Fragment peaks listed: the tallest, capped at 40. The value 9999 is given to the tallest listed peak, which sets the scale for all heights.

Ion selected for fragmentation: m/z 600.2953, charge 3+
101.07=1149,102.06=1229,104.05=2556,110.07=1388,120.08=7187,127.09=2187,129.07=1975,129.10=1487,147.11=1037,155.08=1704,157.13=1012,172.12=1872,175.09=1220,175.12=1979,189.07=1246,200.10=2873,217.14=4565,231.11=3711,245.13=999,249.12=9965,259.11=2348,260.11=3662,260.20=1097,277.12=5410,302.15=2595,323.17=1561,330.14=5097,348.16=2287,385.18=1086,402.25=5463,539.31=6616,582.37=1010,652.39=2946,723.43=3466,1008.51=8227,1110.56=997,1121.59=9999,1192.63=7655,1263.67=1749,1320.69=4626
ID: EFAMGAALN[Ammonia-loss]GMALHGGLR (favoured, 70%)
Neutral mass: 1797.864 Da
Fragment assignments: {"101.07": "GA-CO internal", "102.06": "a1", "104.05": "immonium M", "110.07": "immonium H", "120.08": "immonium F", "129.07": "GA internal", "175.12": "y1", "189.07": "MG internal", "200.10": "GAA internal", "249.12": "a2", "259.11": "b2-H2O", "260.11": "AMG internal", "277.12": "b2", "330.14": "b3-H2O", "348.16": "b3", "402.25": "y4", "539.31": "y5", "652.39": "y6", "723.43": "y7", "1008.51": "y10", "1121.59": "y11", "1192.63": "y12", "1263.67": "y13", "1320.69": "y14"}

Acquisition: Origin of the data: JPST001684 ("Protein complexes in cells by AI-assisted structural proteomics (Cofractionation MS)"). The origin of the sample is Bacillus subtilis subsp. subtilis str. 168. Conditions of this sample: strain: 168. The proteins underwent trypsin digestion. Which instrument? Q Exactive.